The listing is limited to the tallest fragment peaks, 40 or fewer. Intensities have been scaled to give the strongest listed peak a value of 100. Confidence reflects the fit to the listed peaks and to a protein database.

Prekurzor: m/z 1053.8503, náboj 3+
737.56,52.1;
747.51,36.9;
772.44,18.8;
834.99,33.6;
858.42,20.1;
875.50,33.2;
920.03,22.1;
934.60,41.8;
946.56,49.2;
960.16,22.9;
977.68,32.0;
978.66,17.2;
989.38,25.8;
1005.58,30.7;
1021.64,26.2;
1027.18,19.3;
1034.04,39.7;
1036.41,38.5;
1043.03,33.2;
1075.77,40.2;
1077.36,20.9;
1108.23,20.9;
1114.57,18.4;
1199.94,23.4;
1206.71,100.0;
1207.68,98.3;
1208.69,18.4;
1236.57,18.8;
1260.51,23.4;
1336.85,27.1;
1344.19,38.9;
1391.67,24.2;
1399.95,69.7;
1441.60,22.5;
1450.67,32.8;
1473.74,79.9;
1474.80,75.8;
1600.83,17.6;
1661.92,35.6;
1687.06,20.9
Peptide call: QEAHIELIASENYTSPAVMEAQGSQLTNK - 90%
Modifications: none
Chemical formula: C134H215N37O49S
Calculated mass: 3158.5190 Da
Precursor error: +3.2 ppm
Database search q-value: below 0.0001
Order not fixed by the main ion series: Q1-I8, S10-Y13, T14-S15, P16-V18, G23-L26, N28-K29
Peaks accounted for:
737.56,52.1 y14(2+);
747.51,36.9 y7;
772.44,18.8 unassigned;
834.99,33.6 b15-H2O(2+);
858.42,20.1 unassigned;
875.50,33.2 y8;
920.03,22.1 unassigned;
934.60,41.8 b8;
946.56,49.2 y9;
960.16,22.9 unassigned;
977.68,32.0 b18(2+);
978.66,17.2 unassigned;
989.38,25.8 unassigned;
1005.58,30.7 b9;
1021.64,26.2 unassigned;
1027.18,19.3 unassigned;
1034.04,39.7 b19-H2O(2+) or y19(2+);
1036.41,38.5 unassigned;
1043.03,33.2 b19(2+);
1075.77,40.2 y10;
1077.36,20.9 unassigned;
1108.23,20.9 unassigned;
1114.57,18.4 unassigned;
1199.94,23.4 unassigned;
1206.71,100.0 y11;
1207.68,98.3 unassigned;
1208.69,18.4 unassigned;
1236.57,18.8 unassigned;
1260.51,23.4 unassigned;
1336.85,27.1 unassigned;
1344.19,38.9 unassigned;
1391.67,24.2 unassigned;
1399.95,69.7 b26(2+);
1441.60,22.5 unassigned;
1450.67,32.8 b27(2+);
1473.74,79.9 y14;
1474.80,75.8 y14 13C;
1600.83,17.6 unassigned;
1661.92,35.6 y16;
1687.06,20.9 unassigned

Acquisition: Species in the dataset: Bathymodiolus thermophilus and Bathymodiolus azoricus. The sample: material: gill tissue. The digesting enzyme was trypsin. MS2 resolution: low (0.5 m/z tolerance).